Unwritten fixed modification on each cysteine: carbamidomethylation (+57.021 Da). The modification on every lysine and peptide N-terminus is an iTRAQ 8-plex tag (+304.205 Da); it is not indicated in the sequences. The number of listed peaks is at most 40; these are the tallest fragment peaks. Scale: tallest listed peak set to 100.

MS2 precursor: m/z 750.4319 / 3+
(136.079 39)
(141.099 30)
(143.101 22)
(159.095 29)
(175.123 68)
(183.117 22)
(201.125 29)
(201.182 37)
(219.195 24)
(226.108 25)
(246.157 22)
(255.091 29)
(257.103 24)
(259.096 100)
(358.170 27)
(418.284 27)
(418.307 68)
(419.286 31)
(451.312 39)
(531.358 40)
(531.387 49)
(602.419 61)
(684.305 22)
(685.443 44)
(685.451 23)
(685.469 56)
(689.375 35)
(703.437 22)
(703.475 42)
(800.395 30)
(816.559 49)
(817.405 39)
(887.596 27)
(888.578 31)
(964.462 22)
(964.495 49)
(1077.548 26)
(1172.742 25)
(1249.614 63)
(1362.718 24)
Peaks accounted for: {"y1": 175.12, "y2": 246.16, "b1": 418.31, "b2": 531.39, "b3": 602.42, "b4-H2O": 685.45, "y6": 689.38, "b4": 703.48, "y7-NH3": 800.40, "b5": 816.56, "y7": 817.41, "b6": 887.60, "y8": 964.50, "b9": 1172.74, "y11": 1249.61, "y12": 1362.72}
Proposed peptide: LLATLALGDLFQNESLAR
P(correct): 99%
Modified residues: only the fixed ones; Molecular formula: C94[13C]7H169N26[15N]O30; Calculated monoisotopic mass: 2248.2734 Da; Error: +0.2 ppm; Bonds covered: 13 of 17; Measured neutral mass: 2248.274 Da; Order not fixed by the main ion series: G8-D9, N13-L16

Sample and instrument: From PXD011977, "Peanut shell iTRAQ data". The sample derives from Arachis hypogaea. Recorded for this sample: run type: fraction series; material: shell; extract: high-pH reversed-phase peptide fraction; itraq channels: mixed treatment conditions. enzyme=trypsin. The mass spectrometer used for acquisition was TripleTOF 5600.